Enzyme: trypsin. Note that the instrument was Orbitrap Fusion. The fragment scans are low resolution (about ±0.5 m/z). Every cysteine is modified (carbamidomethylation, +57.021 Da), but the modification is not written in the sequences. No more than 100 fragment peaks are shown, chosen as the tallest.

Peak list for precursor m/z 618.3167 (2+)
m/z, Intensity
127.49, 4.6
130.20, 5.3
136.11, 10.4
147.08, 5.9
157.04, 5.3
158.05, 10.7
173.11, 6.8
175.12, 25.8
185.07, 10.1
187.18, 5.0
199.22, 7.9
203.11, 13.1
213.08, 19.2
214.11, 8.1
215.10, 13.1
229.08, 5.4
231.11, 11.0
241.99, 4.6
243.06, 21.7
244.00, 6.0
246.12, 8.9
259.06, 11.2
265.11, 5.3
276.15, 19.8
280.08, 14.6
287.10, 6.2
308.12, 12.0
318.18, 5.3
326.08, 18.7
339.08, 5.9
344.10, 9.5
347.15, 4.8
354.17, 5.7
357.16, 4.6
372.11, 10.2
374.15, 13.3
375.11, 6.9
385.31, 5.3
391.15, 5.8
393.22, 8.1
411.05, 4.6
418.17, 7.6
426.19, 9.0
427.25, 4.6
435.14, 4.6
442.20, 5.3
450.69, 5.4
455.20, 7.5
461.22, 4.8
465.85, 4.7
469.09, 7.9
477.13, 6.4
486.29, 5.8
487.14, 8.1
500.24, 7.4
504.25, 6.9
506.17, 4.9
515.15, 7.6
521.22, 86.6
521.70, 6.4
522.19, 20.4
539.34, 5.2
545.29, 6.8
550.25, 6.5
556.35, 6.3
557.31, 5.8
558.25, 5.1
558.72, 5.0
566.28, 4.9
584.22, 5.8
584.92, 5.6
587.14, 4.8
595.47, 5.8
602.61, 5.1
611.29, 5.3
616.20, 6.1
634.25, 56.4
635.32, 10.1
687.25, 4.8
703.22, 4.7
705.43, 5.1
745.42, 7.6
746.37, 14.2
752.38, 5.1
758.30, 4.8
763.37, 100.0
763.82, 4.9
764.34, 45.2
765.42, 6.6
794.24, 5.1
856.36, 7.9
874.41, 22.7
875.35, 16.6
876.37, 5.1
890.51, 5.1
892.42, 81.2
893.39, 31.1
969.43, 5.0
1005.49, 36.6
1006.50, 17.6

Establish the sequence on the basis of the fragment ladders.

With a charge of 2+, the precursor at m/z 618.3167 amounts to 1234.619 Da as a neutral molecule.

Beginning at water plus a proton (19.018), read the y ions from the C-terminus:
y1 175.12: +156.10 = R
y2 246.12: +71.00 = A
y3 374.15: +128.03 = K/Q
y4 521.22: +147.07 = F
y5 634.25: +113.03 = L/I
y6 763.37: +129.12 = E
y7 892.42: +129.05 = E
y8 1005.49: +113.07 = L/I
Going from the last y ion to the whole peptide (MH+): 230.14 = a mass that would fit D + D, or E + T, or M + V

The b series goes from the N-terminus, and its starting value is a proton (1.007):
b2 231.11: +230.10 = a mass that would fit D + D, or E + T, or M + V
b3 344.10: +112.99 = L/I

So far the sequence reads <230.10>LEELF(K/Q)AR, with masses in place of the unread parts. I and L are not distinguished.

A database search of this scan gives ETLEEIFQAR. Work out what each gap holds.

230.10 = ET (calculated 230.090)
Total: 1234.619 Da calculated, 1234.619 Da from the precursor.

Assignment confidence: confident
Ion assignments:
m/z 763.37: y6
m/z 521.22: y4
m/z 892.42: y7
m/z 634.25: y5
m/z 1005.49: y8
m/z 893.39: y7 M+1
m/z 175.12: y1
m/z 874.41: y7-H2O
m/z 213.08: b2-H2O
m/z 326.08: b3-H2O
m/z 1006.50: y8 M+1
m/z 746.37: y6-NH3
m/z 374.15: y3
m/z 203.11: a2
m/z 231.11: b2
m/z 158.05: y1-NH3
m/z 635.32: y5 M+1
m/z 344.10: b3
m/z 246.12: y2
m/z 745.42: y6-H2O
m/z 455.20: b4-H2O
m/z 504.25: y4-NH3
m/z 584.22: b5-H2O
m/z 229.08: y2-NH3
m/z 157.04: y1-H2O
m/z 357.16: y3-NH3